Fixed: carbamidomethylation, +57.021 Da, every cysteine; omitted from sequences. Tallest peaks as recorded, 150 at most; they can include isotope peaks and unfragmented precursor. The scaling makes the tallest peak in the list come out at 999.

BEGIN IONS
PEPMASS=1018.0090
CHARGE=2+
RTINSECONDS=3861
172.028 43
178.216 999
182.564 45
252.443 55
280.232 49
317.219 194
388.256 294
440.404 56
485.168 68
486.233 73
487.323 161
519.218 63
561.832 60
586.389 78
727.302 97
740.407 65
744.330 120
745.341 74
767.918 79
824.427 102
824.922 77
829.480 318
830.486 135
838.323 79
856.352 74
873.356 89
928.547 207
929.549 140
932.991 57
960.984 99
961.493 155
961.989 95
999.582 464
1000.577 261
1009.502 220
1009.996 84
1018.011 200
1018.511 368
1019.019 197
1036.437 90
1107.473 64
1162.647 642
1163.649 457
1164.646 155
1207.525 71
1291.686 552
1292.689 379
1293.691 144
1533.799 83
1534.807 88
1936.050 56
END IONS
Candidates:
  GNTDNK[GG]EYAVNEVVAGIK: 0.99
Error: +0.8 ppm; Explained intensity: 73%; Bonds covered: 10 of 17; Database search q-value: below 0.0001; Source protein: Mortality factor 4-like protein 1 (MORF4L1, Q9UBU8); Location: 244-261; Species: Homo sapiens
Ions assigned:
mz,ion
1162.647,y11
1291.686,y12
999.582,y10
1163.649,y11 iso1
1292.689,y12 iso1
1018.511,p²⁺ iso1
829.480,y8
388.256,y4
1000.577,y10 iso1
1009.502,p-NH3²⁺
928.547,y9
1018.011,p²⁺
1019.019,p²⁺ iso2
317.219,y3
487.323,y5
1164.646,y11 iso2
1293.691,y12 iso2
929.549,y9 iso1
830.486,y8 iso1
744.330,b6
824.427,y14²⁺
727.302,b6-NH3
1036.437,b8
873.356,b7
1009.996,p-NH3²⁺ iso1
586.389,y6
824.922,y14²⁺ iso1
856.352,b7-NH3
486.233,int NK[GG]E
485.168,b5-NH3
1107.473,b9

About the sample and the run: Taxon: Homo sapiens. Conditions of this sample: strain: HEK293T; material: cells; genotype: mysterin RING finger mutant (H4014N) overexpression; extract: K-ε-GG ubiquitin remnant peptide enrichment. The digesting enzyme was trypsin. Run on Orbitrap Fusion Lumos, fragmented with HCD.